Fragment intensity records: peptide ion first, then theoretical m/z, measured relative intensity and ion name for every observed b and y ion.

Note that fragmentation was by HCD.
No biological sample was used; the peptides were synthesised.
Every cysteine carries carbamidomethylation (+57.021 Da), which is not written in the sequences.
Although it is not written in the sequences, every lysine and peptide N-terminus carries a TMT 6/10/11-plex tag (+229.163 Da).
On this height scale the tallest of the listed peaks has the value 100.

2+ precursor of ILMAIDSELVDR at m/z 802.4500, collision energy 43
175.119	100	y1
290.146	8	y2
343.254	69	b1
389.214	5	y3
456.338	46	b2
502.298	31	y4
587.379	40	b3
658.416	46	b4
718.373	69	y6
771.500	12	b5
833.400	10	y7
886.527	21	b6
946.484	3	y8
973.559	9	b7
1017.521	9	y9
1102.602	13	b8
1148.562	12	y10
1215.686	3	b9
1261.646	18	y11
1429.781	5	b11

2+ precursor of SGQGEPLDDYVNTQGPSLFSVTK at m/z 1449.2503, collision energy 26
317.202	9	b1
376.276	25	y1
477.323	35	y2
502.282	14	b3
559.304	5	b4
576.392	7	y3
663.424	32	y4
688.346	80	b5
810.492	26	y5
898.483	12	b7
923.576	8	y6
1013.510	100	b8
1105.581	6	y18^2
1107.661	32	y8
1128.537	78	b9
1164.683	68	y9
1291.153	8	y22^2
1291.600	25	b10
1390.669	47	b11
1393.789	24	y11
1504.712	19	b12
1507.832	37	y12
1605.759	16	b13
1733.818	25	b14
1769.964	31	y14
1790.839	10	b15
1884.990	25	y15

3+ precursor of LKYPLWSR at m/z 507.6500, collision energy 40
175.119	79	y1
262.151	12	y2
343.254	26	b1
350.760	57	b2^2
432.291	100	b3^2
448.230	16	y3
480.818	19	b4^2
537.360	62	b5^2
561.314	9	y4
589.848	16	y7^2
630.399	8	b6^2
658.367	50	y5
673.915	18	b7^2
700.512	5	b2
821.430	22	y6
863.576	8	b3
1073.712	4	b5
1178.688	3	y7

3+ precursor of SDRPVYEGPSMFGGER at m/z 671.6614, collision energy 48
175.119	100	y1
294.669	10	b3^2
317.202	23	b1
361.183	9	y3
392.729	6	b5^2
418.204	29	y4
432.229	54	b2
474.261	5	b6^2
538.782	24	b7^2
565.273	28	y5
567.293	30	b8^2
615.819	14	b9^2
659.335	22	b10^2
696.313	17	y6
783.345	22	y7
880.398	10	y8
937.420	27	y9
1066.462	6	y10
1133.579	7	b8
1229.526	5	y11
1425.647	9	y13

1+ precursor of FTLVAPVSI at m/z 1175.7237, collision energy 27
377.239	4	b1
415.255	5	y4
478.286	7	b2
486.292	3	y5
591.370	22	b3
690.439	60	b4
761.476	100	b5
858.529	3	b6
957.597	13	b7
1044.629	7	b8

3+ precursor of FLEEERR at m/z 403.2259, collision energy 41
166.114	28	y2^2
175.119	98	y1
230.635	33	y3^2
295.156	10	y4^2
331.220	5	y2
359.678	4	y5^2
377.239	100	b1
416.220	10	y6^2
460.263	2	y3
490.323	33	b2
589.305	4	y4
619.365	17	b3
718.348	2	y5
748.408	4	b4
831.432	3	y6

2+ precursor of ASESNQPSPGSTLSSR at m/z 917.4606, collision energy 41
175.119	54	y1
262.151	16	y2
301.207	73	b1
349.183	19	y3
388.239	50	b2
402.714	1	y8^2
446.230	1	y9^2
462.267	19	y4
517.282	77	b3
563.315	13	y5
604.314	51	b4
650.347	9	y6
707.368	10	y7
718.357	85	b5
804.421	56	y8
846.415	96	b6
891.453	15	y9
943.468	7	b7
988.506	100	y10
1030.500	26	b8
1116.564	11	y11
1127.553	1	b9
1184.574	2	b10
1230.607	11	y12
1271.607	2	b11
1317.639	23	y13
1372.654	1	b12
1446.682	5	y14
1485.738	1	b13
1533.714	13	y15

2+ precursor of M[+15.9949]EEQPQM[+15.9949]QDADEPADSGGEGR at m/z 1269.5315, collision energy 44
175.119	12	y1
232.140	29	y2
361.183	2	y3
377.206	3	b1
418.204	4	y4
475.226	10	y5
506.248	4	b2
545.226	6	y11^2
562.258	100	y6
635.291	5	b3
677.285	6	y7
748.322	3	y8
763.349	5	b4
845.375	48	y9
974.417	37	y10
1089.444	3	y11
1160.481	21	y12
1275.508	3	y13
1403.567	2	y14

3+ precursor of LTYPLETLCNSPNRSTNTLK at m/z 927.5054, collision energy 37
343.254	88	b1
376.276	81	y1
444.302	100	b2
489.360	27	y2
590.407	12	y3
607.365	84	b3
630.367	12	y9^2
673.883	8	y10^2
704.450	15	y4
730.905	10	y11^2
805.498	9	y5
810.920	6	y12^2
817.502	16	b5
867.462	6	y13^2
892.530	16	y6
917.986	17	y14^2
946.545	20	b6
982.507	7	y15^2
1039.049	4	y16^2
1047.592	10	b7
1087.575	54	y17^2
1146.578	4	b18^2
1160.676	6	b8
1169.107	11	y18^2
1219.631	14	y19^2
1259.727	6	y9

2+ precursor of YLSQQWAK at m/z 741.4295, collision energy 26
376.276	93	y1
393.234	100	b1
447.313	79	y2
506.318	75	b2
593.350	36	b3
633.392	57	y3
721.408	41	b4
761.451	54	y4
849.467	60	b5
889.509	31	y5
976.541	89	y6
1035.546	47	b6
1089.625	82	y7
1106.583	51	b7

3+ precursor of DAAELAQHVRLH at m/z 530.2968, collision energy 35
156.077	100	y1
262.669	3	y4^2
269.161	4	y2
331.198	12	y5^2
345.197	24	b1
395.228	2	y6^2
416.234	11	b2
425.262	11	y3
430.746	4	y7^2
487.271	19	b3
524.330	27	y4
533.280	8	b8^2
582.814	4	b9^2
616.314	66	b4
622.847	6	y11^2
660.865	16	b10^2
661.389	31	y5
717.407	15	b11^2
729.398	25	b5
789.448	10	y6
800.435	13	b6
860.485	7	y7
928.494	10	b7

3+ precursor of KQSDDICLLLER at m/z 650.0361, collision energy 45
175.119	54	y1
294.218	4	b1^2
304.162	5	y2
358.247	3	b2^2
401.763	2	b3^2
417.246	6	y3
459.276	19	b4^2
516.281	7	y8^2
516.790	100	b5^2
530.330	8	y4
573.332	16	b6^2
587.428	4	b1
643.414	6	y5
653.347	21	b7^2
709.889	2	b8^2
715.487	1	b2
803.444	9	y6
916.528	18	y7
917.546	11	b4
1031.555	10	y8
1032.573	15	b5
1145.657	3	b6
1233.614	3	y10
1305.687	1	b7
1361.673	2	y11